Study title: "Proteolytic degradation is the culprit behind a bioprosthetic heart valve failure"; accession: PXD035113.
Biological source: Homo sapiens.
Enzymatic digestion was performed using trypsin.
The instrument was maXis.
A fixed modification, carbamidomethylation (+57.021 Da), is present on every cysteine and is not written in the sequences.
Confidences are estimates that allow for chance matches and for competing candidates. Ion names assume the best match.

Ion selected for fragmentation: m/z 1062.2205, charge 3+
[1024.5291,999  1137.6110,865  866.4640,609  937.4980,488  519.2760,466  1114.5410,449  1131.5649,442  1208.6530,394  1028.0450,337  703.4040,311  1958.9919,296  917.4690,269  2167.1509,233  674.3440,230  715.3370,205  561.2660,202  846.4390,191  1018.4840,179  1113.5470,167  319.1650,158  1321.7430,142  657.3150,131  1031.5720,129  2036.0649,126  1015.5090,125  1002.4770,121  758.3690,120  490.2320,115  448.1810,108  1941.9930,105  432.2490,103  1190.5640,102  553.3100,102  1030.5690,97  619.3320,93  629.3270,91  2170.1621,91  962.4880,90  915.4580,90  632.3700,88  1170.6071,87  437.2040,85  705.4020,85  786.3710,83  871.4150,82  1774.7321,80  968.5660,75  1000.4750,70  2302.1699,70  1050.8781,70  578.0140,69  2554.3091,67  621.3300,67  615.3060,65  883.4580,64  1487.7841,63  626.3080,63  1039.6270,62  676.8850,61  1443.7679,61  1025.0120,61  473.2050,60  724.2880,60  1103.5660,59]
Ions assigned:
1024.5291: y10
1137.6110: y11
866.4640: y8
937.4980: y9
519.2760: y5
1114.5410: b10-NH3
1131.5649: b10
1208.6530: y12
703.4040: y7
1958.9919: b18-H2O
2167.1509: y21
674.3440: b6
561.2660: b5
1018.4840: b9
1113.5470: b10-H2O
319.1650: y3
1321.7430: y13
657.3150: b6-NH3
2036.0649: y20-H2O
490.2320: internal DNFL
448.1810: b4
432.2490: y4
632.3700: y6
437.2040: internal STFT
786.3710: b7-NH3
1000.4750: b9-H2O
2302.1699: b22-NH3
1103.5660: a10
Likeliest peptide: ADNFLLENTLPAQSTFTLAISAYALSLGDK (confident, 99%)
Modified residues: none
Monoisotopic mass: 3183.6340 Da
Bonds covered: 16 of 29
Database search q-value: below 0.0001